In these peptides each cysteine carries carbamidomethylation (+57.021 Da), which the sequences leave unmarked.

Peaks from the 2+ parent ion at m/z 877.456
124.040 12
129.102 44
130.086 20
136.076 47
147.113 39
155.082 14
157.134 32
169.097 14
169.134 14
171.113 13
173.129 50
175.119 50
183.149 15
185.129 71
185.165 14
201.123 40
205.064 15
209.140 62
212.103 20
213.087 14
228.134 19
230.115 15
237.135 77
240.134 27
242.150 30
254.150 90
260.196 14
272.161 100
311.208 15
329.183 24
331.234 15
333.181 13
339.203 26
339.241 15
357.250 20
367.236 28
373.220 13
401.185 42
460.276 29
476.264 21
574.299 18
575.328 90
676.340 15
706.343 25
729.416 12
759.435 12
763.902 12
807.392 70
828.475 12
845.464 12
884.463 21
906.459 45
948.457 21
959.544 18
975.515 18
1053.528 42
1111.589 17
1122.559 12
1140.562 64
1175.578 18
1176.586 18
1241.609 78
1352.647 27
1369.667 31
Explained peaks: 129.10 [y1-H2O], 130.09 [y1-NH3], 147.11 [y1], 157.13 [a2], 173.13 [int SL-CO], 185.13 [b2], 201.12 [int SL], 212.10 [int QT-H2O], 230.12 [int QT], 242.15 [int LQ], 254.15 [b3-H2O], 260.20 [y2], 272.16 [b3], 329.18 [int SLQ], 331.23 [y3], 367.24 [b4-H2O], 460.28 [y4], 706.34 [y6], 807.39 [y7], 906.46 [y8], 1053.53 [y9], 1122.56 [y10-H2O], 1140.56 [y10], 1241.61 [y11], 1352.65 [y12-NH3], 1369.67 [y12]
Best candidate: LASLQTSFVTMDEALK (prob. 99%)
Mods: none
Molecular formula: C77H128N18O26S
Calculated mass: 1752.8968 Da
Share of listed intensity explained: 54%
Cleavages seen: 13 of 15
Source protein: Uncharacterized protein (Esi_0016_0133, D7FLL6)
Protein's organism: Ectocarpus siliculosus
Neutral mass: 1752.897 Da

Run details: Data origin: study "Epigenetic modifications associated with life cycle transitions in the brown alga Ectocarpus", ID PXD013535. Origin (species): Ectocarpus siliculosus. Sample details: strain: Ec32; material: histones from isolated nuclei; extract: acid-extracted histones, SDS-PAGE gel band, protease digest. The protease here was trypsin. These are HCD spectra acquired on Q Exactive HF-X.